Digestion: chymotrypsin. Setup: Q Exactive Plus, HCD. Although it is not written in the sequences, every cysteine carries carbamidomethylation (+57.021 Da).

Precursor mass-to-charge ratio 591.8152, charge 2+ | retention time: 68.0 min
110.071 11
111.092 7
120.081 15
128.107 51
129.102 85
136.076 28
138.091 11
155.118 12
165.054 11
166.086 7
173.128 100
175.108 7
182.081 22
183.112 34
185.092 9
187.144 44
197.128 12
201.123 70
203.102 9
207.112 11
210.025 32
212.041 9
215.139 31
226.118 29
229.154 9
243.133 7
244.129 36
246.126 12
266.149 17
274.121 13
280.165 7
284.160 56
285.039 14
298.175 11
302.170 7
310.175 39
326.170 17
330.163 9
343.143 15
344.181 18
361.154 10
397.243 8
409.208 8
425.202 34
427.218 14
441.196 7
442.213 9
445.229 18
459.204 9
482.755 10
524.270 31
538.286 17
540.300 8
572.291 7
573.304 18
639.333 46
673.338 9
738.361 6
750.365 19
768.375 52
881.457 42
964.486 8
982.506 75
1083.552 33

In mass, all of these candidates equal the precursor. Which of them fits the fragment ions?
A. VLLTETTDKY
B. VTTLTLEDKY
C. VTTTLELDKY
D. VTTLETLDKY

Final answer: D, VTTLETLDKY.

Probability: 99%
Fragment matches:
136.076: imm. Y
173.128: a2
175.108: int. TT-CO
182.081: y1
183.112: b2-H2O
185.092: int. TT-H2O
187.144: int. TL-CO
197.128: int. TL-H2O
201.123: b2
203.102: int. TT
215.139: int. TL
243.133: int. LE
244.129: int. DK
284.160: b3-H2O
302.170: b3
310.175: y2
326.170: int. TLE-H2O
330.163: int. TLD
344.181: int. TLE
397.243: b4-H2O
425.202: y3
445.229: int. TTLE
459.204: int. ETLD
482.755: y8-H2O^2
538.286: y4
639.333: y5
750.365: y6-H2O
768.375: y6
881.457: y7
982.506: y8
1083.552: y9